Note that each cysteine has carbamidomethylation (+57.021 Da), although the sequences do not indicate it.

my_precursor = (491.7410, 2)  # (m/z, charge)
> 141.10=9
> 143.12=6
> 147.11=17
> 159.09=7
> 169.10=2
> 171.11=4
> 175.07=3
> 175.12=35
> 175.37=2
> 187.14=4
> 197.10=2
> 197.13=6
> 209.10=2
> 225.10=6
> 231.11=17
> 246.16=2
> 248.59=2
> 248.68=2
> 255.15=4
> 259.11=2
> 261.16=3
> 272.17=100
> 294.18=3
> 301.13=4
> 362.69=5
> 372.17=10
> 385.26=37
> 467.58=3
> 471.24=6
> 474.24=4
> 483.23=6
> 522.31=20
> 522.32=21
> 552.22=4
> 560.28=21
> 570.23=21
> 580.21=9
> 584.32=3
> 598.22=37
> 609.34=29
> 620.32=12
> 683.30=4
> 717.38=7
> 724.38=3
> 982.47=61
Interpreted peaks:
- y1 +R, 175.12
- y2 +P, 272.17
- y3 +I, 385.26
- y4 +H, 522.32
- y5 +S, 609.34
- y6 +D, 724.38
- y6++, 362.69
- b2 +[-17.0265]-QF, 259.11
- b5 +DSH, 598.22
- y2-NH3, 255.15
- b5-H2O, 580.21
- a2, 231.11
- a5, 570.23
- precursor-NH3++, 483.23
- precursor, 982.47
- internal-SH-CO, 197.10
- internal-SH, 225.10
Suggested sequence: [-17.0265]-QFDSHIPR
Assignment confidence: confident
Runners-up: none close
Intensity explained: 70%
Backbone bonds with an ion: 6 of 7
Source protein: Pre-mRNA-splicing factor CWC25 homolog (mog-3, G5EBT5)
Position in protein: 265-272
Precursor neutral mass: 981.467 Da

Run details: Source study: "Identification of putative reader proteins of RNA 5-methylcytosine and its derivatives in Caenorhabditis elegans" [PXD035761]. In terms of species, the sample is from Caenorhabditis elegans. Digest: trypsin. Instrument of acquisition: Q Exactive. Charge deconvolution was applied to those fragments whose charge was readable.